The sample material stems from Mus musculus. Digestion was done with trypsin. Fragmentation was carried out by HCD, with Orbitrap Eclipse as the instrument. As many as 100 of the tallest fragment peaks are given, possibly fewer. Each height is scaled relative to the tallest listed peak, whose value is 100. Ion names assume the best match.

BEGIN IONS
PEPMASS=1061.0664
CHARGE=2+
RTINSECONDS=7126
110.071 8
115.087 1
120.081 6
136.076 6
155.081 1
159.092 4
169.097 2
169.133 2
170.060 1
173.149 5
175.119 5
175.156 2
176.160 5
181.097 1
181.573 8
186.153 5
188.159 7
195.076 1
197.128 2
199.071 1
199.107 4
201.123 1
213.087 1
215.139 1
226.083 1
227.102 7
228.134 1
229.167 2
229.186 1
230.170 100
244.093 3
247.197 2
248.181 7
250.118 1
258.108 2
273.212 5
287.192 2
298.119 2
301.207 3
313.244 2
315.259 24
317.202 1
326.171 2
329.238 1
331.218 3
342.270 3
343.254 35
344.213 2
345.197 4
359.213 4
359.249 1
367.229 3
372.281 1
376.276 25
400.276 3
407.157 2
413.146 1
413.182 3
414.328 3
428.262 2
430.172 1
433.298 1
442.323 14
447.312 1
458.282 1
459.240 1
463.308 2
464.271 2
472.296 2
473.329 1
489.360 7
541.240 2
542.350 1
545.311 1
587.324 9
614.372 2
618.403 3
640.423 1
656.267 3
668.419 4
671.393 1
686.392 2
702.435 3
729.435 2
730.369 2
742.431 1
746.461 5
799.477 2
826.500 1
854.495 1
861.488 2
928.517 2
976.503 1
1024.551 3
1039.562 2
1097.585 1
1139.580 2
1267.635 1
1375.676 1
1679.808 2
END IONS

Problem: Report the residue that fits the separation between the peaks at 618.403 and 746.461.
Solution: The observed gap, 128.058, agrees with the residue mass of glutamine (Q), 128.059.

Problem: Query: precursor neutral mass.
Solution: It is 2120.118 Da, since (m/z − 1.00728) × 2 gives that value.

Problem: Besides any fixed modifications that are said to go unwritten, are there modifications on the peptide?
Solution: Yes, this peptide carries a TMT 6/10/11-plex tag on the N-terminus and a TMT 6/10/11-plex tag on K13.

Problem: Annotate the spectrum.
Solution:
376.28,y1+ +K[+229.1629]
489.36,y2+ +I
618.40,y3+ +E
746.46,y4+ +Q
861.49,y5+ +D
1024.55,y6+ +Y
1139.58,y7+ +D
1267.64,y8+ +Q
1679.81,y11+ +PEW
343.25,b1+ +[+229.1629]-I
442.32,b2+ +V
668.42,b4+ +PE
854.50,b5+ +W
1097.59,b7+ +QD
1375.68,b9+ +YD
359.25,y1-NH3+
729.44,y4-NH3+
315.26,a1+
414.33,a2+
640.42,a4+
826.50,a5+
326.17,VPE internal
407.16,QDY internal
413.18,PEW internal
430.17,WQD internal
541.24,PEWQ internal
656.27,PEWQD internal
136.08,immonium Y
159.09,immonium W
230.17,tag ion

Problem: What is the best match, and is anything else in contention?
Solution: [+229.1629]-IVPEWQDYDQEIK[+229.1629]
Match confidence: 0.99
Another precursor seems to contribute: [+229.1629]-EIDVLEFGESAPAASK[+229.1629], 2+, precursor 1061.08. Ions: y2+ 463.31, b2+ 472.30, b3+ 587.32, b4+ 686.39, y5+ 702.44, b5+ 799.48, b6+ 928.52